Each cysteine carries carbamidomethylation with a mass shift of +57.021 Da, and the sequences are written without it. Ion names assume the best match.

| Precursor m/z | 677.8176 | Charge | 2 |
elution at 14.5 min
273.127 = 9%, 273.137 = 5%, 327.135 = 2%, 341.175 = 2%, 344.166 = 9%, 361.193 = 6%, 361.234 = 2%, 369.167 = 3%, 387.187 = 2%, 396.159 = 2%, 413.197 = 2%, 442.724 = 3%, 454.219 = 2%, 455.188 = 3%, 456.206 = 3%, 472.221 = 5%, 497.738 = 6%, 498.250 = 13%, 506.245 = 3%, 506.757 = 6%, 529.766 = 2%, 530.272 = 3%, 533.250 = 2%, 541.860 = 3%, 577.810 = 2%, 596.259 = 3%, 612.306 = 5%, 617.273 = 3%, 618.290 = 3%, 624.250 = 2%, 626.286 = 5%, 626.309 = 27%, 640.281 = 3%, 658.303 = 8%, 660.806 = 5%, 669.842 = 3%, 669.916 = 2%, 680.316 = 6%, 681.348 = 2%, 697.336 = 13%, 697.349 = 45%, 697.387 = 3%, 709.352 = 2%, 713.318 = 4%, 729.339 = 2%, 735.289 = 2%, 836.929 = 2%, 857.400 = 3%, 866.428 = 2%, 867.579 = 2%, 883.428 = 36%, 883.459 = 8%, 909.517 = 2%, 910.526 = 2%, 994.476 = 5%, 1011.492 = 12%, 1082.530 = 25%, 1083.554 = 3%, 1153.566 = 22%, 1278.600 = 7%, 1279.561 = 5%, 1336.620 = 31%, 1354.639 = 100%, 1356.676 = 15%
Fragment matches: y3 +EGR 361.193, y4 +H 498.250, y5 +Q 626.309, y6 +A 697.349, y7 +W 883.428, y8 +Q 1011.492, y8++ 506.245, y9 +A 1082.530, y10 +A 1153.566, b3 +SNA 273.127, b4 +A 344.166, b5 +Q 472.221, b6 +W 658.303, b7 +A 729.339, b8 +Q 857.400, b9 +H 994.476, b9++ 497.738, y6-NH3 680.316, y9-NH3++ 533.250, b4-NH3 327.135, b5-NH3 455.188, p 1354.639
Peptide: SNAAQWAQHEGR
Estimated confidence: very strong
Not ruled out: none in contention
Mods: none
Precursor error: +2.4 ppm
Explained intensity: 66%
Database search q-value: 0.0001

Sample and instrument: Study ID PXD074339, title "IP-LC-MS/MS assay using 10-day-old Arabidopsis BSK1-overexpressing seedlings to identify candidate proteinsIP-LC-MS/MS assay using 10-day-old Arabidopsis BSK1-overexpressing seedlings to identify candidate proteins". Origin (species): Arabidopsis thaliana. The peptides come from proteins digested with trypsin. Instrument used: timsTOF Pro. Fragmentation used: CID.